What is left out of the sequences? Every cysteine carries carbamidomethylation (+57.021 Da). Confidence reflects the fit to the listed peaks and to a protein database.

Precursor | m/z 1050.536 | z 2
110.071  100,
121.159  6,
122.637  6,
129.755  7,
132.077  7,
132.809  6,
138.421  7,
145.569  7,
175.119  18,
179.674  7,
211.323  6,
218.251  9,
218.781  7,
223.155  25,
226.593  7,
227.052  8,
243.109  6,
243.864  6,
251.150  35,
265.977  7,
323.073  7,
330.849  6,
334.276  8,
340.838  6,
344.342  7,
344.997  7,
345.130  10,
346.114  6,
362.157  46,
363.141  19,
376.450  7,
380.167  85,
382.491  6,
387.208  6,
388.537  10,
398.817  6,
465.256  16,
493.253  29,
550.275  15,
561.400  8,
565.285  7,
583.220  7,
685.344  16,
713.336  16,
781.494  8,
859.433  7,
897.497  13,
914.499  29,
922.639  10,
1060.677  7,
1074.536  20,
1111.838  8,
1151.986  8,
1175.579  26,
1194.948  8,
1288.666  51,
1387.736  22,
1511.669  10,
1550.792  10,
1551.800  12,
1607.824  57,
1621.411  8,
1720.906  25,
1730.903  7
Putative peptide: NQHLGYVLTCPSNLGTGLR, probability 0.99
Mods: only the fixed ones
Molecular formula: C90H146N28O28S
Monoisotopic mass: 2099.0582 Da
Matched intensity: 69%
Cleavages seen: 10 of 18
Protein: Creatine kinase M-type (CKM, P06732)
Taxon: Homo sapiens
Observed mass: 2099.057 Da
Residues whose order the peaks leave open: N1-Q2, P11-L18
Matched peaks: {"110.071": "immonium H", "175.119": "y1", "223.155": "HL-CO internal", "243.109": "b2", "251.150": "HL internal", "362.157": "b3-H2O", "363.141": "b3-NH3", "380.167": "b3", "465.256": "a4", "493.253": "b4", "550.275": "b5", "685.344": "a6", "713.336": "b6", "914.499": "y9", "1074.536": "y10", "1175.579": "y11", "1288.666": "y12", "1387.736": "y13", "1550.792": "y14", "1551.800": "y14 isotope", "1607.824": "y15", "1720.906": "y16"}

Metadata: The biological material was derived from Homo sapiens. Acquired with HCD fragmentation.